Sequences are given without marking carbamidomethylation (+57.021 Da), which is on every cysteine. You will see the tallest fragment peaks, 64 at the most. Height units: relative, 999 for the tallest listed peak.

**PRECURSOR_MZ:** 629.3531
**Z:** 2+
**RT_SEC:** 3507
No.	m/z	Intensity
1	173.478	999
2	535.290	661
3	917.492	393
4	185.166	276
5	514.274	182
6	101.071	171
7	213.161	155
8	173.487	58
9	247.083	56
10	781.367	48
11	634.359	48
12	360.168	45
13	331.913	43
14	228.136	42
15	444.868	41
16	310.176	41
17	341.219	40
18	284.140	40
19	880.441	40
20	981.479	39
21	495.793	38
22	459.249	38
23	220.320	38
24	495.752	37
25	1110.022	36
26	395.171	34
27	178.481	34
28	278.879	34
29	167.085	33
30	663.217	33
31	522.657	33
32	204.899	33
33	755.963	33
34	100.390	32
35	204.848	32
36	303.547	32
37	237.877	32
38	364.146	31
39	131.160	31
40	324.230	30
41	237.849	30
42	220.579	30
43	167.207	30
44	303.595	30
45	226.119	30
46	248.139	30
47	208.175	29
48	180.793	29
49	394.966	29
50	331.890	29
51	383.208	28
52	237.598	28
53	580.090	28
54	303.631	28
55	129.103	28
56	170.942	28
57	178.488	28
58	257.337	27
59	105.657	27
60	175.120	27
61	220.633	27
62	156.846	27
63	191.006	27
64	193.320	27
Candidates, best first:
1. LVQPWVPQYK (0.99)
Modified residues: none | Molecular formula: C62H92N14O14 | Calculated mass: 1256.6917 Da | Share of listed intensity explained: 39% | Bonds covered: 5 of 9 | From protein: Probable membrane transporter protein (DVU_0149, Q72FR4) | Taxon: Nitratidesulfovibrio vulgaris | Neutral mass: 1256.692 Da | Order taken from the database: L1-V2, P4-W5, P7-Q8, Y9-K10
Assignments:
101.071 → Imm-Q
129.103 → y1-H2O
185.166 → a2
213.161 → b2
310.176 → y2
341.219 → b3
383.208 → int. PWV
459.249 → y7++
535.290 → y4
634.359 → y5
917.492 → y7

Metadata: Sample species: Nitratidesulfovibrio vulgaris str. Hildenborough. Enzymatic digestion was performed using trypsin. Mass spectrometer Orbitrap Fusion, fragmentation HCD.